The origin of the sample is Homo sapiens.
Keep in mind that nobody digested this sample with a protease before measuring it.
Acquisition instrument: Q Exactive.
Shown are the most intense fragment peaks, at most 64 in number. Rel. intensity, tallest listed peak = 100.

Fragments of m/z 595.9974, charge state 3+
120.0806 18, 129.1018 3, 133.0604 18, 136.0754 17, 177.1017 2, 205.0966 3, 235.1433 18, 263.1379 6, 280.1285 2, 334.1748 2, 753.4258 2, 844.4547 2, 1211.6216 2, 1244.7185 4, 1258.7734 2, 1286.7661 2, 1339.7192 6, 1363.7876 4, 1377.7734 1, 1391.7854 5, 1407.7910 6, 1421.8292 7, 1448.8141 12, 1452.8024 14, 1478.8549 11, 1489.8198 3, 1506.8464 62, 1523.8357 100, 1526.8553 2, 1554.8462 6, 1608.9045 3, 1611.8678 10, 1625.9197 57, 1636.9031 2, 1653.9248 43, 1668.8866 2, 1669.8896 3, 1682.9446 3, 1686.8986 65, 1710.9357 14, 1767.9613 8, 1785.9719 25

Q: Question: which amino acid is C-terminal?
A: Glycine, written G.

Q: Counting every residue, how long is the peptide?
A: It contains 16 residues.

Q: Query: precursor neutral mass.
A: 1784.970 Da; that is (m/z − 1.00728) times 3.

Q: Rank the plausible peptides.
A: {"VYALKRQGRTLYGFGG": "99%"}

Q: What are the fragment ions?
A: immonium F = 120.08 | y2 = 133.06 | immonium Y = 136.08 | int. GF-CO = 177.10 | int. GF = 205.10 | a2 = 235.14 | b2 = 263.14 | y3 = 280.13 | b3 = 334.17 | y11 = 1211.62 | a11 = 1258.77 | b11 = 1286.77 | y12 = 1339.72 | y13 = 1452.80 | a13 = 1478.85 | b13-NH3 = 1489.82 | b13 = 1506.85 | y14 = 1523.84 | a14 = 1625.92 | b14-NH3 = 1636.90 | b14 = 1653.92 | y15-H2O = 1668.89 | y15-H2O+i = 1669.89 | a15 = 1682.94 | y15 = 1686.90 | b15 = 1710.94 | precursor = 1785.97